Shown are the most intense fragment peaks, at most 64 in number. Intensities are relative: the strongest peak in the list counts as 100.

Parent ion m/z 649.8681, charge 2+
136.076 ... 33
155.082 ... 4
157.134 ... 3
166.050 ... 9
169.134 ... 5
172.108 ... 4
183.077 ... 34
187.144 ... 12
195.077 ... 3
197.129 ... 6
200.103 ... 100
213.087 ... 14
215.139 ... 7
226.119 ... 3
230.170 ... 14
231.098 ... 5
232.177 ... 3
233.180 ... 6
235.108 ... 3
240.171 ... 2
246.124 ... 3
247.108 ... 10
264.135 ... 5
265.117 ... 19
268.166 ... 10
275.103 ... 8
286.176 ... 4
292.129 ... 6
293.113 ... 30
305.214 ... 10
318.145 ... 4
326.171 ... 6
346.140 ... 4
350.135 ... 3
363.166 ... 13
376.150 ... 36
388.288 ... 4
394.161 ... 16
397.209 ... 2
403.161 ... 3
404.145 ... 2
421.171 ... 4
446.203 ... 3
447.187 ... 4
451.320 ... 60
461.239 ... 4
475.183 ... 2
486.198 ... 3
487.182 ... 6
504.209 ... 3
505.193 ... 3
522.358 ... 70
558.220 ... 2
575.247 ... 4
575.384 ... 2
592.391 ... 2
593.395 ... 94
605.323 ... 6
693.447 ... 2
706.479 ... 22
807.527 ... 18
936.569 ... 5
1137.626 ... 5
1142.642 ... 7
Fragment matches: 200.103 (b2); 593.395 (y3); 522.358 (y2); 451.320 (y1); 376.150 (int YET-H2O); 183.077 (b2-NH3); 136.076 (immonium Y); 293.113 (int YE); 706.479 (y4); 265.117 (int YE-CO); 807.527 (y5); 394.161 (int YET); 213.087 (int ET-H2O); 363.166 (b3); 187.144 (int TI-CO); 305.214 (whole tag); 268.166 (int TIA-H2O); 275.103 (int YE-H2O); 215.139 (int TI); 197.129 (int TI-H2O); 292.129 (int QY); 231.098 (int ET); 264.135 (int QY-CO); 936.569 (y6); 421.171 (int QYE); 575.247 (b5-H2O); 172.108 (a2); 346.140 (b3-NH3); 286.176 (int TIA); 403.161 (int QYE-H2O); 575.384 (y3-H2O); 475.183 (b4-NH3)
Interpretation: AQYETIAAK(tmtpro)
How sure: 99%
Modifications: a TMTpro tag on K9 | Chemical formula: C52[13C]7H96N12[15N]2O18 | Precursor error: +1.1 ppm | Backbone bonds with an ion: 7 of 8 | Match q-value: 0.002 | Source protein: Desmin (DES, P17661) | Position in protein: 279-287 | Observed mass: 1297.722 Da

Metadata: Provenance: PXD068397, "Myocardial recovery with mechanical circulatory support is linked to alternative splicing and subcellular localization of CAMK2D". Sample organism: Homo sapiens. The enzyme used for digestion was trypsin. Measured on Q Exactive HF-X. Multiply charged fragments may be listed at their singly charged m/z, since the data were charge-deconvoluted.